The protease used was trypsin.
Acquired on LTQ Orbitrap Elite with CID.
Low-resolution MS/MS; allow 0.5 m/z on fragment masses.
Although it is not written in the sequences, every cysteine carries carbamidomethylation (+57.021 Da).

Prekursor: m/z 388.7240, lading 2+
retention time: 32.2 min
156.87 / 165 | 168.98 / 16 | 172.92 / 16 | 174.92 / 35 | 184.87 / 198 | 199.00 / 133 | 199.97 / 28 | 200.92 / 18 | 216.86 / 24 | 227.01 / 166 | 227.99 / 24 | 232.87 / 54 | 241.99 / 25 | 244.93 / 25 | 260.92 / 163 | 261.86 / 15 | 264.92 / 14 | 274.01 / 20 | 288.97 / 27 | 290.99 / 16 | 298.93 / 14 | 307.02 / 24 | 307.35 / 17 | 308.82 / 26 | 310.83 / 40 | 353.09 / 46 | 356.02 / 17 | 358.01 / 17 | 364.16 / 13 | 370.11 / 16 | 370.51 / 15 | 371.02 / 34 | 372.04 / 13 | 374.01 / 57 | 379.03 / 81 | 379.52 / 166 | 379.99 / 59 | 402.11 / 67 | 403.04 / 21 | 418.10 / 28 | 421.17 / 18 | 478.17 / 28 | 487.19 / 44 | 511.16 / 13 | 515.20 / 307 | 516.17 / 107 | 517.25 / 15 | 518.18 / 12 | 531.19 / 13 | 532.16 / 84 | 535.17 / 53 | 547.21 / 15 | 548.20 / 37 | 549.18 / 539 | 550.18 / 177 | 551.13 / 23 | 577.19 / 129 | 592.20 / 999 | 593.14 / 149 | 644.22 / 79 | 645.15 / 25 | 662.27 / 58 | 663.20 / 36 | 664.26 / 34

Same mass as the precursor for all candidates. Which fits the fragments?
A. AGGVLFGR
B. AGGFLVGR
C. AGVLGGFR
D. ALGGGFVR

Pick D, ALGGGFVR.

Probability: 99%
Peak identities: 174.92 -> y1 | 274.01 -> y2 | 478.17 -> y4 | 535.17 -> y5 | 592.20 -> y6 | 184.87 -> b2 | 241.99 -> b3 | 156.87 -> a2 or y1-H2O | 379.52 -> p-H2O++ | 593.14 -> y6 iso1